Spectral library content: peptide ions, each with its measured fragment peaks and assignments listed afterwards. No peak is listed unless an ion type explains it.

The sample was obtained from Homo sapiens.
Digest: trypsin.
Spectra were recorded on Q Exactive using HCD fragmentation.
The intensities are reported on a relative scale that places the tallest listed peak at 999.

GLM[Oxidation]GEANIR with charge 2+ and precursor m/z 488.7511
BEGIN PEAKS
143.119  444 = a2
158.093  154 = y1-NH3
171.114  258 = b2
175.120  574 = y1
254.153  51 = b3-CH4SO
271.179  98 = y2-NH3
288.205  133 = y2
456.751  52 = p-CH4SO 2+
473.285  409 = y4
602.329  140 = y5
659.351  999 = y6
671.283  54 = b7-H2O
742.392  347 = y7-CH4SO
806.384  181 = y7
END PEAKS
Confidence: high, 99%

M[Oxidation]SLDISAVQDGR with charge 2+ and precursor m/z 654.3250
BEGIN PEAKS
158.094  116 = y1-NH3
171.078  126 = b2-CH4SO
175.120  714 = y1
232.142  449 = y2
235.076  363 = b2
463.190  173 = b4
574.300  281 = y5
645.333  285 = y6
714.355  504 = y7-H2O
732.370  999 = y7
827.443  478 = y8-H2O
845.452  494 = y8
942.474  437 = y9-H2O
960.483  484 = y9
1055.549  697 = y10-H2O
1073.560  120 = y10
END PEAKS
Confidence: high, 99%

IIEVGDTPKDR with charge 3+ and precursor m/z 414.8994
BEGIN PEAKS
158.093  93 = y1-NH3
175.120  999 = y1
199.182  728 = a2
227.178  96 = b2
258.150  178 = y4 2+
308.676  93 = y5 2+
394.702  176 = y7 2+
444.235  216 = y8 2+
499.753  366 = y9-H2O 2+
508.756  80 = y9 2+
515.298  610 = y4
616.345  550 = y5
788.390  684 = y7
887.466  198 = y8
END PEAKS
Confidence: high, 99%

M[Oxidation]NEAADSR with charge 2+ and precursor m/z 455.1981
BEGIN PEAKS
158.094  33 = y1-NH3
175.121  120 = y1
198.089  93 = b2-CH4SO
245.062  39 = b2-NH3
245.127  35 = y2-NH3
262.088  155 = b2
262.153  999 = y2
327.133  40 = b3-CH4SO
374.104  32 = b3-NH3
377.181  120 = y3
391.132  107 = b3
448.218  233 = y4
519.255  413 = y5
630.290  37 = y6-H2O
648.299  231 = y6
745.320  33 = y7-NH3
762.342  119 = y7
END PEAKS
Confidence: fairly high, 90%